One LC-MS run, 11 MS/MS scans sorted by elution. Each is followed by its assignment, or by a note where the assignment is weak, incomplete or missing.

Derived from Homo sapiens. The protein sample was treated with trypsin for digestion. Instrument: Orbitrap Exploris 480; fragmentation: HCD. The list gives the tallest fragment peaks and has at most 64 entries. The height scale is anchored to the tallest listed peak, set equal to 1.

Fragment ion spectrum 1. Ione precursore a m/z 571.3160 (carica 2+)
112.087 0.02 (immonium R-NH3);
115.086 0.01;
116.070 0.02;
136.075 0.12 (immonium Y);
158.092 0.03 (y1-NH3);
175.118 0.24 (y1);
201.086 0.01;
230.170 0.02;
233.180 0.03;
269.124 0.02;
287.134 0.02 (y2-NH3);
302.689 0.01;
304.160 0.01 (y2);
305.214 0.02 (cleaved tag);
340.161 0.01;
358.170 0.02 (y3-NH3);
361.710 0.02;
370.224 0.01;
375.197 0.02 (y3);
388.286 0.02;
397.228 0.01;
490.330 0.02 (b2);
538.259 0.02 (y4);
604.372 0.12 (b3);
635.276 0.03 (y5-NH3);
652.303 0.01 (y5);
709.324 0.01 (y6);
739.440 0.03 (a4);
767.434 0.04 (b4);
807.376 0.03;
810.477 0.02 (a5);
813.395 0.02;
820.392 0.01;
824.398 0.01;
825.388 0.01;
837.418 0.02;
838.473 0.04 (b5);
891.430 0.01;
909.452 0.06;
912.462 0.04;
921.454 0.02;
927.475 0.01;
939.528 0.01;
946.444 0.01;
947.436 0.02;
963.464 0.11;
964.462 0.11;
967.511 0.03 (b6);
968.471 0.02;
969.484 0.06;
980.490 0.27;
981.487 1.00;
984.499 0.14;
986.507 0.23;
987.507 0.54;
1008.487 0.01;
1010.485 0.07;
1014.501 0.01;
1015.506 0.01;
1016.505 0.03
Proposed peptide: K[TMTpro]GNYAER
Probability correct: 80%
Alternatives: [TMTpro]-KGNYAER - 10%
These differ only in where the modification sits.
Precursor neutral mass: 1140.617 Da

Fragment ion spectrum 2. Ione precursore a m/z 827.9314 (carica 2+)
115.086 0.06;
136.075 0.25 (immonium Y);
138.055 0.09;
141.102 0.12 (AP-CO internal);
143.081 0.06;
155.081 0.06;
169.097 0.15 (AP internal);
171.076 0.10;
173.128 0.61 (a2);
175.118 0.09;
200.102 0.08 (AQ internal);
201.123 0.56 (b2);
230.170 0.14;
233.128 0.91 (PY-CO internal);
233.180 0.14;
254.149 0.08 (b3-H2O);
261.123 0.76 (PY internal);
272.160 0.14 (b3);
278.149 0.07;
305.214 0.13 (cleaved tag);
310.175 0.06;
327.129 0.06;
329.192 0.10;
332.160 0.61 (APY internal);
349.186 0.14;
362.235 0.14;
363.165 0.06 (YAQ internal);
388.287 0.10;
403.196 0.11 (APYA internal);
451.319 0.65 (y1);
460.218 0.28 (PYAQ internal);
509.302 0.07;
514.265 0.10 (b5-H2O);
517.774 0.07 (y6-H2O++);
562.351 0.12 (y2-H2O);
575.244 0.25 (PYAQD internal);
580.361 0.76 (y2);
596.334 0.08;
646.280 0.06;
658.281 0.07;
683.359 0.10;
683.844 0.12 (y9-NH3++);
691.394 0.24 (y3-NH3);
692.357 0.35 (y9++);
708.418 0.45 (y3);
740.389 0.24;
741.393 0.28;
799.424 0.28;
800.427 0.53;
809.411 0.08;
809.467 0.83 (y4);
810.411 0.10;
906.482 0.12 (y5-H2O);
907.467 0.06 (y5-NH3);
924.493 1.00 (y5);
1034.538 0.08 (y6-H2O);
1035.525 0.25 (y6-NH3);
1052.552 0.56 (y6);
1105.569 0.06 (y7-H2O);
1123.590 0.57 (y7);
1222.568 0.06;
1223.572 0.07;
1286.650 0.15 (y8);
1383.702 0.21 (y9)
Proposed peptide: SLAPYAQDTQEK[TMTpro]
Probability correct: 99%
Alternatives: n/a
Chemical formula: C66[13C]7H116N16[15N]2O25
Calculated monoisotopic mass: 1653.8535 Da
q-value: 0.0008
Precursor neutral mass: 1653.848 Da

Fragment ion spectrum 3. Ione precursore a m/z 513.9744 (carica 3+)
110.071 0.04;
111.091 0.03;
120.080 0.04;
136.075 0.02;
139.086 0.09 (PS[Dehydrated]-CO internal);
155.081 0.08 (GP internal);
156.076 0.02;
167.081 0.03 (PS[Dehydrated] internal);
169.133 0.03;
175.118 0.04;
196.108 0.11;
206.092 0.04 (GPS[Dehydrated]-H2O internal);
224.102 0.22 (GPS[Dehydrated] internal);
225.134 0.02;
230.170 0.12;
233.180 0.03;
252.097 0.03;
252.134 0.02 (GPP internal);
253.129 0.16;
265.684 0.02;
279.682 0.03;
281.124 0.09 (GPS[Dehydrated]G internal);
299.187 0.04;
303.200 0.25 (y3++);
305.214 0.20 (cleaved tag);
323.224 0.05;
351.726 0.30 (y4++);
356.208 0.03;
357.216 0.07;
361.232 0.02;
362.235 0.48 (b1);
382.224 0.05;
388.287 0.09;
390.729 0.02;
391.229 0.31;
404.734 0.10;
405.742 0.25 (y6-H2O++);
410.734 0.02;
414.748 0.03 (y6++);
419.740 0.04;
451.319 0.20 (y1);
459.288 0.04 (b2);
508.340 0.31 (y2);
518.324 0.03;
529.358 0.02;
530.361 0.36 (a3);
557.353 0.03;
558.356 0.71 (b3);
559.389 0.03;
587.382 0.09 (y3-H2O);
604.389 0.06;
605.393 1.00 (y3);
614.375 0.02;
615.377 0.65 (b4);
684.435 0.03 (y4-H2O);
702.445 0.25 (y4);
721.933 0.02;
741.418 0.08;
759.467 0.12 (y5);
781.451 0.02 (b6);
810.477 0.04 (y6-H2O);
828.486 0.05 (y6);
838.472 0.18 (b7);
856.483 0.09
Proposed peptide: [TMTpro]-GPVGPS[Dehydrated]GPPGK[TMTpro]
Probability correct: 90%
Alternatives: n/a
Chemical formula: C58[13C]14H116N14[15N]4O18
Calculated monoisotopic mass: 1538.9066 Da
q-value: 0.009
Precursor neutral mass: 1538.901 Da

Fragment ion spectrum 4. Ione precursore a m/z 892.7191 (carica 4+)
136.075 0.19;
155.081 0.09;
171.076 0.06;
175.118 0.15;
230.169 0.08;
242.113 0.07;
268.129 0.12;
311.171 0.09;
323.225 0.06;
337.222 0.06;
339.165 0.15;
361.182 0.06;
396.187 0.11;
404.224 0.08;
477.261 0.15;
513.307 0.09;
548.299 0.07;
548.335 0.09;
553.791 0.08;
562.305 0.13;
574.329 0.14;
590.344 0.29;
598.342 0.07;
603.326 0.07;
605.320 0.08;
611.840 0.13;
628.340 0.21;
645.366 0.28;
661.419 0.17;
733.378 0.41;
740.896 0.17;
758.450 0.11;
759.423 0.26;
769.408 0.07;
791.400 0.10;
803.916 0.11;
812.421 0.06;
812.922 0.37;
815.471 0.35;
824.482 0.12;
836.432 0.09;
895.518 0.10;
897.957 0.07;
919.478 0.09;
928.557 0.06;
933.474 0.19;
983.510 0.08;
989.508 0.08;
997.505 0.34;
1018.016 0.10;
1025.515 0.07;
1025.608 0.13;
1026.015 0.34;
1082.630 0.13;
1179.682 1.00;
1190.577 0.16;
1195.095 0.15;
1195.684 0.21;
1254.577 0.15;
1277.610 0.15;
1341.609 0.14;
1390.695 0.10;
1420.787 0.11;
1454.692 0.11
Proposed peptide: no peptide assigned
Precursor neutral mass: 3566.847 Da

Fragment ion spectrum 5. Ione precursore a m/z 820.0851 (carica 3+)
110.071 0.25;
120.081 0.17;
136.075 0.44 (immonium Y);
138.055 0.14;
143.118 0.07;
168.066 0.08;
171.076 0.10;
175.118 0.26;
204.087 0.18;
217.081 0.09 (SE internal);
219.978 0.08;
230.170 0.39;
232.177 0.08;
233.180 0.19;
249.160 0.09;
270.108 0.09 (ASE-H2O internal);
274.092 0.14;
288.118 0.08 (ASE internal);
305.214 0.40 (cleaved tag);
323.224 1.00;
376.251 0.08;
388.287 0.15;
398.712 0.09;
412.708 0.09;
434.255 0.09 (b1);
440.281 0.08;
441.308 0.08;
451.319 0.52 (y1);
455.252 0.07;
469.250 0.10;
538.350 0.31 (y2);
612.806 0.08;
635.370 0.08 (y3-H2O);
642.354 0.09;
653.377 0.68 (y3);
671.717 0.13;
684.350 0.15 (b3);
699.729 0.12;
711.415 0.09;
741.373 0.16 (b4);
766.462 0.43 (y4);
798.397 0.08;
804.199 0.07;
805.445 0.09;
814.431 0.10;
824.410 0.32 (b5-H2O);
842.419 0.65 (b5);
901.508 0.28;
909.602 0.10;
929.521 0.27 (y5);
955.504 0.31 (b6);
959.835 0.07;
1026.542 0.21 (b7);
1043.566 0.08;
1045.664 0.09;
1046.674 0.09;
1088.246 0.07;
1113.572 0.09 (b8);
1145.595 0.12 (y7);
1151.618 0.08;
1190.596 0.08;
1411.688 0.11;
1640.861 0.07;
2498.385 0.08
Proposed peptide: [TMTpro]-EYSGTIASEAN[Deamidated]TYLN[Deamidated]SK[TMTpro]
Probability correct: 95%
Alternatives: n/a
Chemical formula: C95[13C]14H170N20[15N]4O39
Calculated monoisotopic mass: 2457.2408 Da
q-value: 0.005
Precursor neutral mass: 2457.233 Da

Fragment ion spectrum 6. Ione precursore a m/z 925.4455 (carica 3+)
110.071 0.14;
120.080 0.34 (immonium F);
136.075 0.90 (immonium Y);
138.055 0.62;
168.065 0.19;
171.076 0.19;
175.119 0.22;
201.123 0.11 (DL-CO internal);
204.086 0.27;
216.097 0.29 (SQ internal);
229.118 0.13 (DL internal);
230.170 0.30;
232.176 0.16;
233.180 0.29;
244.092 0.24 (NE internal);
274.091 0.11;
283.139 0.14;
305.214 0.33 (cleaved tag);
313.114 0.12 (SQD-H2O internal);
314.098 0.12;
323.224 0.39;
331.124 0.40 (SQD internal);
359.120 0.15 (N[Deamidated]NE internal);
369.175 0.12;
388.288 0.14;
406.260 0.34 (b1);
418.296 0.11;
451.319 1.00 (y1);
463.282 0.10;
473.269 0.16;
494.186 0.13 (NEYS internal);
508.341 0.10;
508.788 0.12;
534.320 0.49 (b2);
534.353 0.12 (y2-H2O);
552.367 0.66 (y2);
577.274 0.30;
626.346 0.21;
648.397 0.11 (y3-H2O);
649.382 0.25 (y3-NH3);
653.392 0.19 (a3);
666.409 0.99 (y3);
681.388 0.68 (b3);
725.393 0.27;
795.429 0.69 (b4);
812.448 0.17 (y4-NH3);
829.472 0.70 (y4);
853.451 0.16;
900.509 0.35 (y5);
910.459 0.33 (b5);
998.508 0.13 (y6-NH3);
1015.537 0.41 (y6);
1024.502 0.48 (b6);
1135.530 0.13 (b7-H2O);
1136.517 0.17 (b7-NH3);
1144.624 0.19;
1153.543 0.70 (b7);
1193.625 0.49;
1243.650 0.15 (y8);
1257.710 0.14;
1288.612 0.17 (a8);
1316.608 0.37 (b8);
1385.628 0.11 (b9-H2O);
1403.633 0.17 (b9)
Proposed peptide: [TMTpro]-TQFNN[Deamidated]NEYSQDLDAYNTK[TMTpro]
Probability correct: 95%
Alternatives: n/a
Chemical formula: C108[13C]14H182N26[15N]4O43
Calculated monoisotopic mass: 2773.3328 Da
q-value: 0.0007
Precursor neutral mass: 2773.315 Da

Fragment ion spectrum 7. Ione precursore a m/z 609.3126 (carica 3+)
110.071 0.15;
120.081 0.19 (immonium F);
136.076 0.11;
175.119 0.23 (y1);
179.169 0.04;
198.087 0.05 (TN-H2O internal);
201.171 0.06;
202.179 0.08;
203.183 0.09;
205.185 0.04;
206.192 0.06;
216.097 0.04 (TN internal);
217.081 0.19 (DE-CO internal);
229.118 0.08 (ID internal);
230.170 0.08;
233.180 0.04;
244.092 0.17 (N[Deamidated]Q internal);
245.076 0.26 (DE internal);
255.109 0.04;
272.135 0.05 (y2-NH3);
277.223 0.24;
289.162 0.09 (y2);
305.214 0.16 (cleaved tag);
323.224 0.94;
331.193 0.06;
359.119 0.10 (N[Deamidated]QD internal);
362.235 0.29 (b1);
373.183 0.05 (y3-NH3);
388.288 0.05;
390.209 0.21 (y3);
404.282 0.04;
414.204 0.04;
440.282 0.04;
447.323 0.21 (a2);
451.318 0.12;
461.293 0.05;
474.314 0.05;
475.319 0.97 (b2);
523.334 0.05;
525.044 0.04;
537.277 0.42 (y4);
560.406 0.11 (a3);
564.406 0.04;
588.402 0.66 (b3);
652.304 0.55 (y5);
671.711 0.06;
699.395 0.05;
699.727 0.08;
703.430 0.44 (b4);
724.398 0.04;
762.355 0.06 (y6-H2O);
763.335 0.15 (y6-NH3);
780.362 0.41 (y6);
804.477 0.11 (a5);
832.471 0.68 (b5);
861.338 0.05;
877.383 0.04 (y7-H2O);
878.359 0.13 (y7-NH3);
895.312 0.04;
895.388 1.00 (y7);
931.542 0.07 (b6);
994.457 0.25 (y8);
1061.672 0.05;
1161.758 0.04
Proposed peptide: [TMTpro]-GLIDEVN[Deamidated]QDFTNR
Probability correct: 99%
Alternatives: n/a
Chemical formula: C72[13C]7H125N19[15N]2O28
Calculated monoisotopic mass: 1824.9178 Da
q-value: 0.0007
Precursor neutral mass: 1824.916 Da

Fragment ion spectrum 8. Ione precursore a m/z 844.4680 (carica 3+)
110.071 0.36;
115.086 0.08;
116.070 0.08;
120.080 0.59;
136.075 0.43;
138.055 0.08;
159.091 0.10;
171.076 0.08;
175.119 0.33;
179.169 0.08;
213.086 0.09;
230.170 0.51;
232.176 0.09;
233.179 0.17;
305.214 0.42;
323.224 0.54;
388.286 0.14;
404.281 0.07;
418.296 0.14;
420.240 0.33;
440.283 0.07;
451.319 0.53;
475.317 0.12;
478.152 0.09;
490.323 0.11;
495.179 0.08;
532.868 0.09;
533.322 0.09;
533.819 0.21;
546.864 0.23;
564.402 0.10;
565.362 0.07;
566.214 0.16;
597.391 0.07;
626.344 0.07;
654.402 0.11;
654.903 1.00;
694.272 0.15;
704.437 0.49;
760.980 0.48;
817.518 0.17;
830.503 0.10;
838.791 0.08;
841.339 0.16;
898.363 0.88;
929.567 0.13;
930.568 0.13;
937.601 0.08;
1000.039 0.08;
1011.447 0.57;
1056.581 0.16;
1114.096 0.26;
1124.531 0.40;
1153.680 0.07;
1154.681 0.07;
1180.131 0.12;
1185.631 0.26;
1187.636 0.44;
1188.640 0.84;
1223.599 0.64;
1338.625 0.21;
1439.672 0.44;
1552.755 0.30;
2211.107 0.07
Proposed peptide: unidentified
Precursor neutral mass: 2530.382 Da

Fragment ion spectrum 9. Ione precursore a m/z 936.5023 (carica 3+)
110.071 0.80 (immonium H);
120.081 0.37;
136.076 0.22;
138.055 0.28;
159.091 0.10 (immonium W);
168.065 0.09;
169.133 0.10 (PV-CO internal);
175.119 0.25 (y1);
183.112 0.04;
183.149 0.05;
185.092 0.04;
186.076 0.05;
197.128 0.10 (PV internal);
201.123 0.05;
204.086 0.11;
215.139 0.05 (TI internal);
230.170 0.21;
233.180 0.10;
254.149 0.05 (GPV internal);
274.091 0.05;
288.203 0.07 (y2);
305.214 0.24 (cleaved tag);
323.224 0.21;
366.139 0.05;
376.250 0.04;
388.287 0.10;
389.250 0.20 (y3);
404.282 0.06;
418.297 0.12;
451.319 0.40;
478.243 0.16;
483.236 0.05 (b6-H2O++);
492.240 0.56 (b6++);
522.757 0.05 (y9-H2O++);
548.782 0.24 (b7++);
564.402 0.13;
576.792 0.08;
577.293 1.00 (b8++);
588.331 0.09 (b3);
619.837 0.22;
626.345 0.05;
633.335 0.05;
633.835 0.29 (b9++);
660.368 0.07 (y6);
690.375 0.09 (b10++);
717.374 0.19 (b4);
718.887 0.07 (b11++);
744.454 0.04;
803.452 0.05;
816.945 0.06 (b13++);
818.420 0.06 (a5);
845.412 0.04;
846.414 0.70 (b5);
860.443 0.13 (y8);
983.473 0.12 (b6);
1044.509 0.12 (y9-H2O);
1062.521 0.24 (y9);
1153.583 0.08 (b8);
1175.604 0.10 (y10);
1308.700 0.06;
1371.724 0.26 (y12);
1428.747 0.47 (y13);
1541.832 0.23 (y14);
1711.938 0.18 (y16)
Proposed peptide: [TMTpro]-GPEEEHLGILGPVIW[Oxidation]AEVGDTIR
Probability correct: 90%
Alternatives: n/a
Chemical formula: C120[13C]7H200N30[15N]2O39
Calculated monoisotopic mass: 2806.4826 Da
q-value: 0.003
Precursor neutral mass: 2806.485 Da

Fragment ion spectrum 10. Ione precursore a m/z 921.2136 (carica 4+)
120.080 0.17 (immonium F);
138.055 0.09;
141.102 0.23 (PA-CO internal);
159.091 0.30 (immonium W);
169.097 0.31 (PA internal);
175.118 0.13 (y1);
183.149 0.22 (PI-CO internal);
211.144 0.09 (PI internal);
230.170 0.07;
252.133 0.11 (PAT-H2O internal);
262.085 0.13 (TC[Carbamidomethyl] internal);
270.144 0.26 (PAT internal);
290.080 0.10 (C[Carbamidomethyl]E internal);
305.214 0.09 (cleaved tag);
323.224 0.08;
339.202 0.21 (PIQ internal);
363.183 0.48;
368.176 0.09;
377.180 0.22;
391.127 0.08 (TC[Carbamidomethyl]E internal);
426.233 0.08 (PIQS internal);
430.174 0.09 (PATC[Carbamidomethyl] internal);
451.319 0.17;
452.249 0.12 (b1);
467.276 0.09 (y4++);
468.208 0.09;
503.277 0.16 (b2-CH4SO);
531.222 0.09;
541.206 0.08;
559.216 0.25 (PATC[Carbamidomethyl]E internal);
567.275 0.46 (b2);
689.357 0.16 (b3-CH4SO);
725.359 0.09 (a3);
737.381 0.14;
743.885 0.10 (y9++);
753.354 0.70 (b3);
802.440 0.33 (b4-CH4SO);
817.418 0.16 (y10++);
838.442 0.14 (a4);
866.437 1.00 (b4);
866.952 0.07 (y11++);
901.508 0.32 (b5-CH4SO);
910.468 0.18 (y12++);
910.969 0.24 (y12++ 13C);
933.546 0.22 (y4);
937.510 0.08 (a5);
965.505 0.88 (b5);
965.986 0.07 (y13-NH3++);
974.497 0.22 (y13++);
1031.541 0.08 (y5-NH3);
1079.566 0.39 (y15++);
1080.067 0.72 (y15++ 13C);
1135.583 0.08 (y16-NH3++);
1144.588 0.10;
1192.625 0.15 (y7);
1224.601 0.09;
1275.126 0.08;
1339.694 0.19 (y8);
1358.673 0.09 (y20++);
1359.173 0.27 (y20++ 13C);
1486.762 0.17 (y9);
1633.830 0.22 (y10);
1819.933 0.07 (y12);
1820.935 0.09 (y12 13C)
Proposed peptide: [TMTpro]-M[Oxidation]DWLVPATC[Carbamidomethyl]EPIQSVFFFSGDK[TMTpro]YYR at M+1
Probability correct: 98%
Alternatives: n/a
Chemical formula: C159[13C]14H252N34[15N]4O46S2
Calculated monoisotopic mass: 3679.8340 Da
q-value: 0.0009
Precursor neutral mass: 3680.825 Da (M+1 peak)

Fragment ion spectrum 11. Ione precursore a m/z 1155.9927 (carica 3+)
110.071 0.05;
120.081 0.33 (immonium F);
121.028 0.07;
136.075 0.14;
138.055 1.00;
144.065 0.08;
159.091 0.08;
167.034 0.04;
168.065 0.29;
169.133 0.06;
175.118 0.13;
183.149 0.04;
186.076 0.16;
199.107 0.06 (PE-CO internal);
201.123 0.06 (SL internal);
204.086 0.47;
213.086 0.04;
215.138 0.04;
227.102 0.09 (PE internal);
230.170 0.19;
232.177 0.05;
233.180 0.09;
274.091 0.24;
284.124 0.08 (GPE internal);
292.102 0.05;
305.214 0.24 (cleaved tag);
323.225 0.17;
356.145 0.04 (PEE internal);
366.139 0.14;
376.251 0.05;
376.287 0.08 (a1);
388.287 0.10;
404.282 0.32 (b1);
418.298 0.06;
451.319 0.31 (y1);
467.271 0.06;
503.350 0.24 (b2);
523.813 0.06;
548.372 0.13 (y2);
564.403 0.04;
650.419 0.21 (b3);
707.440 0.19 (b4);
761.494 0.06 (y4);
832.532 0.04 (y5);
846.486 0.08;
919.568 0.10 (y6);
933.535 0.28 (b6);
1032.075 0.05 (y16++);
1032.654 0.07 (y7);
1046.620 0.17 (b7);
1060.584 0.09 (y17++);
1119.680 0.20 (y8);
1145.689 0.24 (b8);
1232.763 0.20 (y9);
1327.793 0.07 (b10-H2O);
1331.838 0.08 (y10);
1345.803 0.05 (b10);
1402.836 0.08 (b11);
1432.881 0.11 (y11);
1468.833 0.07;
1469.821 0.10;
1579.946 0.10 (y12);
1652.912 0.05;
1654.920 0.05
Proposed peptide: [TMTpro]-VVFGPELVSLGPEEQFTVLSLSAGRPK[TMTpro] at M+1
Probability correct: 99%
Alternatives: n/a
Chemical formula: C147[13C]14H260N34[15N]4O45
Calculated monoisotopic mass: 3463.9576 Da
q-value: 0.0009
Precursor neutral mass: 3464.956 Da (M+1 peak)